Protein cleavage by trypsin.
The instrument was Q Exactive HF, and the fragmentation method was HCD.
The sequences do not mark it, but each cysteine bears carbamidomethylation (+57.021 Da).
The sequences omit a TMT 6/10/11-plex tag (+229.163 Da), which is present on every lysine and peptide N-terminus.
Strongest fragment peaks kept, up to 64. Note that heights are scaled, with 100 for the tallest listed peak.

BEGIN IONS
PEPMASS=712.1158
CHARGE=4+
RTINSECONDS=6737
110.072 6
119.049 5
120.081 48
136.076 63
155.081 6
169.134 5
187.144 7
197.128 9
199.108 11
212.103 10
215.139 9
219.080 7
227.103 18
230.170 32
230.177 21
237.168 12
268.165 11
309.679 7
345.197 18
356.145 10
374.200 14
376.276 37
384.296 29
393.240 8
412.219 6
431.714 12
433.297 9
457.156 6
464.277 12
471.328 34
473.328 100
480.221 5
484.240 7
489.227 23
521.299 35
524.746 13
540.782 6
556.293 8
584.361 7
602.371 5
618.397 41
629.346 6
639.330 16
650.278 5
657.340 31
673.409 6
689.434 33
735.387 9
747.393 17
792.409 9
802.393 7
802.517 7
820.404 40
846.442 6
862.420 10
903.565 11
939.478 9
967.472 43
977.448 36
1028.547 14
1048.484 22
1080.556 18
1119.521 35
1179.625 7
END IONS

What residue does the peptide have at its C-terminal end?
That is lysine (K).

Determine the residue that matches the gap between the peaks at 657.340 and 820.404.
They sit 163.064 apart, and that matches tyrosine (Y) (residue mass 163.063).

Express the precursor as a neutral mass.
Result 2844.434 Da; calc: (m/z − 1.00728) × 4.

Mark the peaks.
473.328 y2
136.076 Y immonium
120.081 F immonium
967.472 b6
820.404 b5
376.276 y1
230.170 intact tag
657.340 b4
1080.556 b7
345.197 b1
227.103 int PE
639.330 b4-18
1028.547 y7
237.168 y2(2+)
199.108 int PE-28
356.145 int PEE
212.103 int PN
939.478 a6
792.409 a5
556.293 b3
584.361 y3-18
1179.625 b8
802.393 b5-18
219.080 int AM(+15.99)
673.409 y4
629.346 a4
602.371 y3

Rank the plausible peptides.
DPNTYFIVGTAM(+15.99)VYPEEAEPK - high